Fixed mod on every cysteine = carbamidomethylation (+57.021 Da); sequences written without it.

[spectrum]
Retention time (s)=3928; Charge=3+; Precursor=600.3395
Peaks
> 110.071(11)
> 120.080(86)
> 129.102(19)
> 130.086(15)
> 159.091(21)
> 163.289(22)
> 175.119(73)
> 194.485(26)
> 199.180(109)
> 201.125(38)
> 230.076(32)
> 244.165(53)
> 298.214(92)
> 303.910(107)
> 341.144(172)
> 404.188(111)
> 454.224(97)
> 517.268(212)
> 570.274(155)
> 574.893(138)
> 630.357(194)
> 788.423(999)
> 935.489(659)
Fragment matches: y_1+ = 175.119; y_3+ = 404.188; y_4+ = 517.268; y_5+ = 630.357; y_7+ = 788.423; y_8+ = 935.489; b_3+ = 298.214; a_2+ = 199.180; ND internal = 230.076; PEN internal = 341.144; imm. F = 120.080
Possible sequences: {"IIALPENIFSALLNDR": "90%"}
Mods: none; Chemical formula: C82H135N21O24; Explained intensity: 80%; Backbone bonds with an ion: 7 of 15; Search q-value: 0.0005; Observed mass: 1797.997 Da; Order not fixed by the main ion series: I1-A3, L4-I8, S10-A11, N14-D15

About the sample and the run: The sample was sourced from Polytomella sp. SAG 198.80. Sample conditions: strain: SAG 198.80; material: cells; medium: HAP medium with acetate (1 gC/L); time: exponential growth phase. Enzyme: trypsin. Measured on Q Exactive HF.